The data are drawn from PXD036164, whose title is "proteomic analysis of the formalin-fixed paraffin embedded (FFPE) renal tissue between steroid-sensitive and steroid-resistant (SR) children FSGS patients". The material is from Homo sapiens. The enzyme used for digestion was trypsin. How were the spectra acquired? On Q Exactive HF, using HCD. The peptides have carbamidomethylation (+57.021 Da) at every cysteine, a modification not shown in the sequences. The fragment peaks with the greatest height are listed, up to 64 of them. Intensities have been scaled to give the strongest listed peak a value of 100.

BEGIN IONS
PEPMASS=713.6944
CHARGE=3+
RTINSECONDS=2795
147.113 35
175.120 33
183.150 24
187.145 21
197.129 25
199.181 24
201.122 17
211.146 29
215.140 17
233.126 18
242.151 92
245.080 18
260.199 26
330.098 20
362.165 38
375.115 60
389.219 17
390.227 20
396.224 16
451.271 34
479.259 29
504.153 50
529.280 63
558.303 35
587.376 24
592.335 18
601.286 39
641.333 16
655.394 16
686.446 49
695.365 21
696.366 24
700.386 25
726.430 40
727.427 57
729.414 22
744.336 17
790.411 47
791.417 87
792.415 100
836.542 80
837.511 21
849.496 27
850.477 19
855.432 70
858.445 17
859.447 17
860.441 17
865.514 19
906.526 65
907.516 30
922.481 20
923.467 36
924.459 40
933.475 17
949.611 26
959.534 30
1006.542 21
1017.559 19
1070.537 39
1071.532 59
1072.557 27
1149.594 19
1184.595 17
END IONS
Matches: {"PYTPVTSDEDQGYVDLVIK": "confident, 99%"}
Molecular formula: C96H147N21O34
Error: +9.1 ppm
Explained intensity: 18%
Bonds covered: 9 of 18
Protein: NADH-cytochrome b5 reductase 1 (CYB5R1, Q9UHQ9)
Precursor neutral mass: 2138.061 Da
Order not fixed by the main ion series: P1-T3, P4-V5, T6-E9, D10-Q11, D15-V17
Annotated peaks:
  147.113 y1
  260.199 y2
  587.376 y5
  686.446 y6
  849.496 y7
  906.526 y8
  1149.594 y10
  362.165 b3
  558.303 b5
  1017.559 y9-NH3
  641.333 b6-H2O
  233.126 a2